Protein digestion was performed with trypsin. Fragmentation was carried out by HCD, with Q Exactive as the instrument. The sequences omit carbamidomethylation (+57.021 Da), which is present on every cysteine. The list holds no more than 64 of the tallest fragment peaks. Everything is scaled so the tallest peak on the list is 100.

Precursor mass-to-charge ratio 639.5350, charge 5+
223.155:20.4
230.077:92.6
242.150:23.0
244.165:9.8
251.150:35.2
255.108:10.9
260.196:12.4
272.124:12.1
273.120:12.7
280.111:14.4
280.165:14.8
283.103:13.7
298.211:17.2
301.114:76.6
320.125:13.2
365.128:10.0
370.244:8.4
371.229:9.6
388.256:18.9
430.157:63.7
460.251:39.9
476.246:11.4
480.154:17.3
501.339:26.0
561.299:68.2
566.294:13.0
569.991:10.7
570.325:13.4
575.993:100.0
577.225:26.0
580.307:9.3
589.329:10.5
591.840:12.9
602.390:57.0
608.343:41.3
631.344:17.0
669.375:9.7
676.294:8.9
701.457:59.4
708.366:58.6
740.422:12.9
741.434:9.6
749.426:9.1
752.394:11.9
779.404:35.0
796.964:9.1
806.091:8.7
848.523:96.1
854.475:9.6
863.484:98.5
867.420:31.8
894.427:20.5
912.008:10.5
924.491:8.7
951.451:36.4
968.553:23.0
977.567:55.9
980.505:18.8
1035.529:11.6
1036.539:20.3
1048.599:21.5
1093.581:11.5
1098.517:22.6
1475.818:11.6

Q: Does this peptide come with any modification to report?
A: No.

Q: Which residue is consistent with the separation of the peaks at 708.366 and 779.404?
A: The distance between the peaks is 71.038, which fits the residue mass of alanine (A), 71.037.

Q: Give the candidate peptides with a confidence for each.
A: HISLDIPRLHLTTIDPICFGDAFTGVER
Confidence in the match: 99%
Not ruled out: none

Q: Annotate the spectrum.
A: 223.155 a(2); 251.150 b(2); 320.125 FGD internal; 365.128 CFG internal; 460.251 y(4); 480.154 CFGD internal; 561.299 y(5); 566.294 b(5); 575.993 b(15)+++; 591.840 b(10)++; 608.343 b(16)+++; 708.366 y(6); 740.422 b(13)-H2O++; 749.426 b(13)++; 779.404 y(7); 796.964 b(14)-H2O++; 854.475 b(15)-H2O++; 863.484 b(15)++; 894.427 y(8); 912.008 b(16)++; 951.451 y(9); 968.553 b(17)++; 1098.517 y(10)

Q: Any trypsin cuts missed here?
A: The peptide has 1, after R8.

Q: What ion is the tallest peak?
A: The ion b(15)+++ gives the peak at m/z 575.993; it corresponds to the first 15 residues (HISLDIPRLHLTTID), charge 3+.